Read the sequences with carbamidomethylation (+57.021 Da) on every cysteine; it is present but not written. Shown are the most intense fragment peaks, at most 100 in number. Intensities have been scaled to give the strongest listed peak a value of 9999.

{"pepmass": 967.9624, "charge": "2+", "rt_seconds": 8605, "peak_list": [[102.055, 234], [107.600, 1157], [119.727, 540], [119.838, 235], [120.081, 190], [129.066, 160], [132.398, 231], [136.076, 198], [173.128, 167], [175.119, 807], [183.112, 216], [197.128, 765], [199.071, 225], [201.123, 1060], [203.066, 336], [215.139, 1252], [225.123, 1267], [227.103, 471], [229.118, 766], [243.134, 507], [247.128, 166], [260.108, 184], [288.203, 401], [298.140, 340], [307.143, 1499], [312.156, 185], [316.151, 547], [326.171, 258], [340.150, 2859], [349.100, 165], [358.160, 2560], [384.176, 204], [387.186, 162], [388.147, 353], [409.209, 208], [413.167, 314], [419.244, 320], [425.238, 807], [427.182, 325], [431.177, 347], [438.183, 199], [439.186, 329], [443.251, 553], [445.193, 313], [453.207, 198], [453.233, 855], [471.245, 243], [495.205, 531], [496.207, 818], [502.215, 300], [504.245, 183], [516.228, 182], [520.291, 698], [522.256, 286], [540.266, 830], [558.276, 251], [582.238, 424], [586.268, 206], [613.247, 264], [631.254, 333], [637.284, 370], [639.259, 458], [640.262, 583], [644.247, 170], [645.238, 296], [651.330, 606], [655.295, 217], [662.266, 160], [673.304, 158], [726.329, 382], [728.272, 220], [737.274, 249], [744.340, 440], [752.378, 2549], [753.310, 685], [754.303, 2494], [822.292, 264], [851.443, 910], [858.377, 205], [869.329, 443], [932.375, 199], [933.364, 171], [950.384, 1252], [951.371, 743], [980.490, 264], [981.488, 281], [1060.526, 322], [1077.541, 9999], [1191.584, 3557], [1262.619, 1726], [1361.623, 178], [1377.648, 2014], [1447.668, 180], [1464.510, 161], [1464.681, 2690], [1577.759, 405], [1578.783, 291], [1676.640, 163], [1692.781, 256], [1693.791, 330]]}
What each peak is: 102.055 a1, 173.128 internal LS-CO, 175.119 y1, 183.112 internal LS-H2O, 201.123 internal LS, 203.066 internal SD, 215.139 a2, 225.123 b2-H2O, 227.103 internal PE, 229.118 internal LD, 243.134 b2, 288.203 y2, 298.140 internal DLS-H2O, 316.151 internal DLS, 326.171 internal PEV, 340.150 b3-H2O, 358.160 b3, 387.186 internal LSDA, 388.147 internal SDAN, 419.244 y3, 431.177 internal DLSD, 443.251 a4, 453.233 b4-H2O, 471.245 b4, 520.291 y4, 540.266 b5-H2O, 558.276 b5, 651.330 y5, 655.295 b6-H2O, 673.304 b6, 726.329 b7-H2O, 744.340 b7, 752.378 y6, 851.443 y7, 858.377 b8, 980.490 y8, 981.488 y8 13C, 1077.541 y9, 1191.584 y10, 1262.619 y11, 1377.648 y12, 1464.681 y13, 1577.759 y14, 1692.781 y15, 1693.791 y15 13C
Peptide candidates:
- ELDLSDANPEVTMTMLR: 0.99
PTMs: none; Chemical formula: C80H135N21O30S2; Theoretical neutral mass: 1933.9125 Da; Mass error: -1.2 ppm; Bonds covered: 15 of 16; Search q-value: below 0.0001; Protein: Rabankyrin-5 (ANKFY1, Q9P2R3); Measured neutral mass: 1933.910 Da

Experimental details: Taxon: Homo sapiens. The sample: material: brain; extract: sarkosyl-insoluble fraction; clinical group: Parkinson's disease; method: label-free LC-MS/MS, Q Exactive Plus. Protease: trypsin. MS2 fragmentation method: HCD.